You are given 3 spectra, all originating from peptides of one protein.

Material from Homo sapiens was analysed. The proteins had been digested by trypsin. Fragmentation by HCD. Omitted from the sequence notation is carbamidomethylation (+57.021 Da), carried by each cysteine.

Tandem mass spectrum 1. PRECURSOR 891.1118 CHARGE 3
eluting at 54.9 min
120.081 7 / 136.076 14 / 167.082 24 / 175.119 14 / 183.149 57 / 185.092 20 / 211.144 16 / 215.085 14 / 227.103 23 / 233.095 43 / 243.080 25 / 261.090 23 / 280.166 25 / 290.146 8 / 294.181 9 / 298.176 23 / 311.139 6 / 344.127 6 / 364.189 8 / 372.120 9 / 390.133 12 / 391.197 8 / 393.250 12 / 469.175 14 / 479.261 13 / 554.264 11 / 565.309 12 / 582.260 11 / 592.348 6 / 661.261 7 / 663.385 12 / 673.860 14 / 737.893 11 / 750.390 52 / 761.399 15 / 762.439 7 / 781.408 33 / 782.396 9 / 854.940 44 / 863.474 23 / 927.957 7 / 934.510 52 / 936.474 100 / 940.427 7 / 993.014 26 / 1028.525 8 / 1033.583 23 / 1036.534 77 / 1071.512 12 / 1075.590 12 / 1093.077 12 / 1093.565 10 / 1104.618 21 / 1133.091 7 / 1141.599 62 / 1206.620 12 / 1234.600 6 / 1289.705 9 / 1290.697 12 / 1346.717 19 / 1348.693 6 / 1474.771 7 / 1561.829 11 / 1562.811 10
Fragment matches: 175.119 is y1 | 290.146 is y2 | 565.309 is y4 | 750.390 is y6 | 863.474 is y7 | 934.510 is y8 | 1033.583 is y9 | 1104.618 is y10 | 1289.705 is y12 | 1346.717 is y13 | 673.860 is y13(2+) | 1474.771 is y14 | 737.893 is y14(2+) | 781.408 is y15(2+) | 854.940 is y16(2+) | 936.474 is y17(2+) | 993.014 is y18(2+) | 1036.534 is y19(2+) | 1093.077 is y20(2+) | 1141.599 is y21(2+) | 761.399 is y21(3+) | 261.090 is b2 | 390.133 is b3 | 927.957 is y17-NH3(2+) | 1133.091 is y21-NH3(2+) | 243.080 is b2-H2O | 372.120 is b3-H2O | 469.175 is b4-H2O | 582.260 is b5-H2O | 233.095 is a2 | 183.149 is PI-CO internal | 211.144 is PI internal | 227.103 is EP internal | 280.166 is PIS-H2O internal | 298.176 is PIS internal | 311.139 is YF internal | 364.189 is SIY internal | 391.197 is FKD internal | 120.081 is immonium F | 136.076 is immonium Y
Sequence: EMEPISIYFSQGGQAVAIGQFKDR
Confidence in the match: high

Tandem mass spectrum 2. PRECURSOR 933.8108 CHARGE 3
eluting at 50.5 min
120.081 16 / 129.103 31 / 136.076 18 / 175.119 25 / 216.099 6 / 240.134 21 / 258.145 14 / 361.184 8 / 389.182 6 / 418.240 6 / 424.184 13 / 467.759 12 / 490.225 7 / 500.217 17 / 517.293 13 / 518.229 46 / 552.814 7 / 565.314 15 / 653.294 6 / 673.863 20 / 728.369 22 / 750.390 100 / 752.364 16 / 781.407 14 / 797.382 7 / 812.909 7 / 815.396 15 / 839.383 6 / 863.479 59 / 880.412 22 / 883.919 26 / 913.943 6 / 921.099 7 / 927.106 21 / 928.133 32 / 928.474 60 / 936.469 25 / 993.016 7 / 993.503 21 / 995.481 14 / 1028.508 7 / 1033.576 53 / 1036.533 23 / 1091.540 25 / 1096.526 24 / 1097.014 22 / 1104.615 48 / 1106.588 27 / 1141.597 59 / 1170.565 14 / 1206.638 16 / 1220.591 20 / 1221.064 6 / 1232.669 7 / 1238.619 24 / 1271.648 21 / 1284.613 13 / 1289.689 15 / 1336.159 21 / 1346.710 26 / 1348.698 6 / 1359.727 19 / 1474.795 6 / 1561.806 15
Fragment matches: 175.119 is y1 | 418.240 is y3 | 565.314 is y4 | 750.390 is y6 | 863.479 is y7 | 467.759 is y8(2+) | 1033.576 is y9 | 517.293 is y9(2+) | 1104.615 is y10 | 552.814 is y10(2+) | 1232.669 is y11 | 1289.689 is y12 | 1346.710 is y13 | 673.863 is y13(2+) | 1474.795 is y14 | 1561.806 is y15 | 781.407 is y15(2+) | 936.469 is y17(2+) | 993.016 is y18(2+) | 1036.533 is y19(2+) | 1141.597 is y21(2+) | 1271.648 is y23(2+) | 1336.159 is y24(2+) | 258.145 is b2 | 389.182 is b3 | 518.229 is b4 | 728.369 is b6 | 815.396 is b7 | 928.474 is b8 | 1091.540 is b9 | 1238.619 is b10 | 883.919 is b16(2+) | 240.134 is b2-H2O | 500.217 is b4-H2O | 797.382 is b7-H2O | 1220.591 is b10-H2O | 361.184 is a3 | 928.133 is precursor-NH3(3+) | 216.099 is SQ internal | 120.081 is immonium F | 136.076 is immonium Y
Sequence: KEMEPISIYFSQGGQAVAIGQFKDR
Confidence in the match: high

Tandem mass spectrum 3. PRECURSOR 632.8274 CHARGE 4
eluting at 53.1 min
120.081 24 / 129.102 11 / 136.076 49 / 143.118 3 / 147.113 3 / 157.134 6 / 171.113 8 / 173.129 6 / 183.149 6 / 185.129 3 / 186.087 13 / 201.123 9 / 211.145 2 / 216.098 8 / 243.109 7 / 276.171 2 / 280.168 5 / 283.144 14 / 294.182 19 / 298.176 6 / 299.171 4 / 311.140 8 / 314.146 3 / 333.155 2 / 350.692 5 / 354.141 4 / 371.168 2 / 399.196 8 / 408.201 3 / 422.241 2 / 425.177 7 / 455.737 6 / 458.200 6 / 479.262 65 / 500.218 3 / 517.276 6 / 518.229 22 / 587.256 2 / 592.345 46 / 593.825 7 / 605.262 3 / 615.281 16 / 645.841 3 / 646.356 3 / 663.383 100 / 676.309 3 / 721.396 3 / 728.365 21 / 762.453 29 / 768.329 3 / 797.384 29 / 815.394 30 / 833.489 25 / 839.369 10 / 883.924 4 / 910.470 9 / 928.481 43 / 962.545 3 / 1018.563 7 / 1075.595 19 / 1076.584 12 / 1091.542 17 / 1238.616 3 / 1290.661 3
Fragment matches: 147.113 is y1 | 294.182 is y2 | 422.241 is y3 | 479.262 is y4 | 592.345 is y5 | 663.383 is y6 | 762.453 is y7 | 833.489 is y8 | 1018.563 is y10 | 1075.595 is y11 | 645.841 is y13(2+) | 518.229 is b4 | 615.281 is b5 | 728.365 is b6 | 815.394 is b7 | 408.201 is b7(2+) | 928.481 is b8 | 1091.542 is b9 | 1238.616 is b10 | 883.924 is b16(2+) | 129.102 is y1-H2O | 276.171 is y2-H2O | 646.356 is y6-NH3 | 500.218 is b4-H2O | 797.384 is b7-H2O | 399.196 is b7-H2O(2+) | 910.470 is b8-H2O | 455.737 is b8-H2O(2+) | 143.118 is AV-CO internal | 157.134 is AI-CO internal | 171.113 is AV internal | 173.129 is IS-CO internal | 183.149 is PI-CO internal | 185.129 is AI internal | 186.087 is QG internal | 201.123 is IS internal | 211.145 is PI internal | 216.098 is SQ internal | 243.109 is QGG internal | 283.144 is YF-CO internal | 298.176 is PIS internal | 299.171 is QAV internal | 311.140 is YF internal | 314.146 is GGQA internal | 333.155 is GQF internal | 371.168 is QGGQ internal | 721.396 is PISIYF internal | 120.081 is immonium F | 136.076 is immonium Y
Sequence: KEMEPISIYFSQGGQAVAIGQFK
Confidence in the match: high

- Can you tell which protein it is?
  V-set and immunoglobulin domain-containing protein 1 (VSIG1, Q86XK7).

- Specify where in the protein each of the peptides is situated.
  KEMEPISIYFSQGGQAVAIGQFK (65-87), KEMEPISIYFSQGGQAVAIGQFKDR (65-89), EMEPISIYFSQGGQAVAIGQFKDR (66-89).

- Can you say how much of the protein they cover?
  25/387 residues (6%).